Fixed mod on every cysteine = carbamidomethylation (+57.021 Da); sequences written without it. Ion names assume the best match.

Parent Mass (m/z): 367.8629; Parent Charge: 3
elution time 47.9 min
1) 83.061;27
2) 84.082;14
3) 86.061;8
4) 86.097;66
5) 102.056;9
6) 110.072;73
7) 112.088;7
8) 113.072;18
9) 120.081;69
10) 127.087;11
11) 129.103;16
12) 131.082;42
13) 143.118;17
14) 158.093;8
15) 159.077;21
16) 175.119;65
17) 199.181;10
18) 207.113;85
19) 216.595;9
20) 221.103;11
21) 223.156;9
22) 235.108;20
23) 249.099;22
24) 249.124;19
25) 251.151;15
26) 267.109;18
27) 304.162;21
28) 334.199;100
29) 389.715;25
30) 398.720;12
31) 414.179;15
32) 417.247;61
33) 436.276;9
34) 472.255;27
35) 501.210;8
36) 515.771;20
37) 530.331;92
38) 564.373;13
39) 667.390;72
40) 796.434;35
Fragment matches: 175.119 is y1, 304.162 is y2, 417.247 is y3, 530.331 is y4, 667.390 is y5, 334.199 is y5++, 796.434 is y6, 398.720 is y6++, 472.255 is y7++, 515.771 is y8++, 159.077 is b2, 158.093 is y1-NH3, 389.715 is y6-H2O++, 131.082 is a2, 207.113 is internal-SF-CO, 223.156 is internal-HL-CO, 235.108 is internal-SF, 249.099 is internal-EH-H2O, 251.151 is internal-HL, 267.109 is internal-EH, 414.179 is internal-FEH, 501.210 is internal-SFEH, 86.097 is immonium L/I, 102.056 is immonium E, 110.072 is immonium H, 112.088 is immonium R-NH3, 120.081 is immonium F
Proposed sequence: ASFEHLIER, 99%
Elemental formula: C49H76N14O15 | Calculated mass: 1100.5615 Da | Intensity explained: 85% | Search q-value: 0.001 | Species: Methanococcus maripaludis | Residues whose order the peaks leave open: none

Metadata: The sample comes from Methanococcus maripaludis. Experimental condition: strain: JJ (DSM 2067); genome: CP026606; material: cells; medium: McSe medium. Proteins were digested with trypsin. Instrument: Q Exactive (fragmentation by HCD).